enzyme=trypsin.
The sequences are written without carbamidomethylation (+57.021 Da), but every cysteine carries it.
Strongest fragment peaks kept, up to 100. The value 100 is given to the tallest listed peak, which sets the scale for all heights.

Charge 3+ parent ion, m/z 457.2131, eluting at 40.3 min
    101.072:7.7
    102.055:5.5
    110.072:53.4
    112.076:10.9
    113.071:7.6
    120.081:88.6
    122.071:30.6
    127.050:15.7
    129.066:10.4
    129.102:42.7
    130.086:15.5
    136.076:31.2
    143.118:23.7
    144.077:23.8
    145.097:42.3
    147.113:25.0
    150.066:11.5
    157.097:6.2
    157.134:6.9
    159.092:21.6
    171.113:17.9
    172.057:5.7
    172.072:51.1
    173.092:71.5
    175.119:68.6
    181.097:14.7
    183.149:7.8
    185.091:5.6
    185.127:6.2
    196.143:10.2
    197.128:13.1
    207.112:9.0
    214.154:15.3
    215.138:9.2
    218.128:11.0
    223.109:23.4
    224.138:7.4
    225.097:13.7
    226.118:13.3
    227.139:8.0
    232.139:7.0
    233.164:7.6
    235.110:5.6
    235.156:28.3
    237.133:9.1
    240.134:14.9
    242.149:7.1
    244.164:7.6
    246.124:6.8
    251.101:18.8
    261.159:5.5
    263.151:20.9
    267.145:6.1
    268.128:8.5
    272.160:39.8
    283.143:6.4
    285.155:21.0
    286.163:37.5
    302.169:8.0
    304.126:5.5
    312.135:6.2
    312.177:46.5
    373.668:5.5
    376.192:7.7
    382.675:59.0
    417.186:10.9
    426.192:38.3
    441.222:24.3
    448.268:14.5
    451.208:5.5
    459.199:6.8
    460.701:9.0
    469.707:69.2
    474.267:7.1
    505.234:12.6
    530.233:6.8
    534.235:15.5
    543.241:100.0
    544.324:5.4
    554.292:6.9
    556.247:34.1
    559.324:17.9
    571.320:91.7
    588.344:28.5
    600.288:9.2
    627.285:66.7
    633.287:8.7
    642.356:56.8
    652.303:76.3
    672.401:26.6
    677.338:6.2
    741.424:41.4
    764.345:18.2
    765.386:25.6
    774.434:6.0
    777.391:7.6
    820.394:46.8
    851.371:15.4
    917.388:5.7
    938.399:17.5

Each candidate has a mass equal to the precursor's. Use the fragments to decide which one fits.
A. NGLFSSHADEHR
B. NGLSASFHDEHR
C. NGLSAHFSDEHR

Choice A, NGLFSSHADEHR.

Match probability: 99%
Marked peaks: y9++ = 543.241, immonium F = 120.081, y8++ = 469.707, y1+ = 175.119, y5+ = 627.285, y6++ = 382.675, immonium H = 110.072, b2+ = 172.072, y2+ = 312.177, y7++ = 426.192, y4+ = 556.247, y3+ = 441.222, a2+ = 144.077, b3+ = 285.155, y6+ = 764.345, y8+ = 938.399, y9-H2O++ = 534.235, y7+ = 851.371, y7-H2O++ = 417.186, y8-H2O++ = 460.701, b3-NH3+ = 268.128, int(FSSH) = 459.199, b3-H2O+ = 267.145, y6-H2O++ = 373.668, immonium E = 102.055, precursor-H2O+++ = 451.208